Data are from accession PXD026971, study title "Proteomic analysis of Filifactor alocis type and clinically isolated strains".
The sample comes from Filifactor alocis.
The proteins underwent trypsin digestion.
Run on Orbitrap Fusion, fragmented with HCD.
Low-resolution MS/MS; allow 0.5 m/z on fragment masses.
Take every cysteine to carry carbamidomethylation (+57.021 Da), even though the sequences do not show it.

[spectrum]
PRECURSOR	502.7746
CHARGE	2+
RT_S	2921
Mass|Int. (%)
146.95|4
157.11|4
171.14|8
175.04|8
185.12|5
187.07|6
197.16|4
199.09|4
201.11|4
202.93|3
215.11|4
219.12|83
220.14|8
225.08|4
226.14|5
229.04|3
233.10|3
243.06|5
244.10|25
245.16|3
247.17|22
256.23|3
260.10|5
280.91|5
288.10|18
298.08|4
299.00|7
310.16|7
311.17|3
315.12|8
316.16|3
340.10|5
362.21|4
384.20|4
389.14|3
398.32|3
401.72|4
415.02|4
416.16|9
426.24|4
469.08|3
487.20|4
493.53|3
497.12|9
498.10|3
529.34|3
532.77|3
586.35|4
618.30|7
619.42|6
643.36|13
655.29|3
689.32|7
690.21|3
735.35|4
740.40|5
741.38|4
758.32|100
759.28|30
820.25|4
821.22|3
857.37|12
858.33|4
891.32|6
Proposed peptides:
#1 FVDGGITAPK 99%
Molecular formula: C46H73N11O14
Bond coverage: 9 of 9
Protein's organism: Filifactor alocis
Measured neutral mass: 1003.535 Da
Peaks accounted for: 758.32 [y8+] | 219.12 [a2+] | 759.28 [y8+ isotope] | 244.10 [y2+] | 247.17 [b2+] | 643.36 [y7+] | 857.37 [y9+] | 416.16 [y4+] | 315.12 [y3+] | 740.40 [y8-H2O+] | 226.14 [y2-H2O+] | 586.35 [y6+] | 362.21 [b3+] | 146.95 [y1+] | 298.08 [y3-NH3+] | 229.04 [b2-H2O+] | 529.34 [y5+]